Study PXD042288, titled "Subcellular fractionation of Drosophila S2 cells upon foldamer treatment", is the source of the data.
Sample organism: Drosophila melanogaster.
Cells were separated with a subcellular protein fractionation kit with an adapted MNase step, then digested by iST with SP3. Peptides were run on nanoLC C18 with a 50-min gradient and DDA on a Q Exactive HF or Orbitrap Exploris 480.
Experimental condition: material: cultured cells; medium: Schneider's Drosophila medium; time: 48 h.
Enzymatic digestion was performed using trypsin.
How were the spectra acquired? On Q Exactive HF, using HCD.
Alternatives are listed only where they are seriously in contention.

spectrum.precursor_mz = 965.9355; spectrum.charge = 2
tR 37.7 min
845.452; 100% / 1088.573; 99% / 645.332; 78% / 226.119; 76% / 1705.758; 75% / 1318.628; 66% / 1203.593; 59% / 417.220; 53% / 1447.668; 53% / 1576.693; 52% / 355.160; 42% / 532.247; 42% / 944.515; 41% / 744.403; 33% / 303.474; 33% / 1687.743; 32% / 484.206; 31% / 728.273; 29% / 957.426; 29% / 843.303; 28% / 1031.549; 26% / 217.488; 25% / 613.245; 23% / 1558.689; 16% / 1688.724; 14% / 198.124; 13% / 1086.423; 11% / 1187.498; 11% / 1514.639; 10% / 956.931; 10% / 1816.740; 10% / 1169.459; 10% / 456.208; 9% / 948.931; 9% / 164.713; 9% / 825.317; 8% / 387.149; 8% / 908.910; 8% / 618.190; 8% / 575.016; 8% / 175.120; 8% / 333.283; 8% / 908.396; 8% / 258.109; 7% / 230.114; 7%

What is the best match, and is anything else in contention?
PQEEEDDGSVTVLDNQR
Match confidence: 99%
Not ruled out: nothing close

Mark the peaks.
m/z 845.45: y7+
m/z 1088.57: y10+
m/z 645.33: y5+
m/z 226.12: b2+
m/z 1705.76: y15+
m/z 1318.63: y12+
m/z 1203.59: y11+
m/z 417.22: y3+
m/z 1447.67: y13+
m/z 1576.69: y14+
m/z 355.16: b3+
m/z 532.25: y4+
m/z 944.52: y8+
m/z 744.40: y6+
m/z 1687.74: y15-H2O+
m/z 484.21: b4+
m/z 728.27: b6+
m/z 957.43: prec-NH3++
m/z 843.30: b7+
m/z 1031.55: y9+
m/z 613.25: b5+
m/z 1558.69: y14-H2O+
m/z 1688.72: y15-NH3+
m/z 198.12: a2+
m/z 1086.42: b10+
m/z 1514.64: b14+
m/z 956.93: prec-H2O++
m/z 1169.46: b11-H2O+
m/z 456.21: a4+
m/z 387.15: int. QEE
m/z 175.12: y1+
m/z 908.40: y16-H2O++
m/z 258.11: int. QE
m/z 230.11: int. QE-CO

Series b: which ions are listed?
b2, b3, b4, b5, b6, b7, b10 and b14.

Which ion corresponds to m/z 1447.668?
m/z 1447.668, ion y13+, the last 13 residues (EDDGSVTVLDNQR), charge 1+.

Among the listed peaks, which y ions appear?
y1, y3, y4, y5, y6, y7, y8, y9, y10, y11, y12, y13, y14 and y15.

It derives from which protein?
Tat-binding protein-1 (Rpt5, Q9XZC3), residues 94 to 110.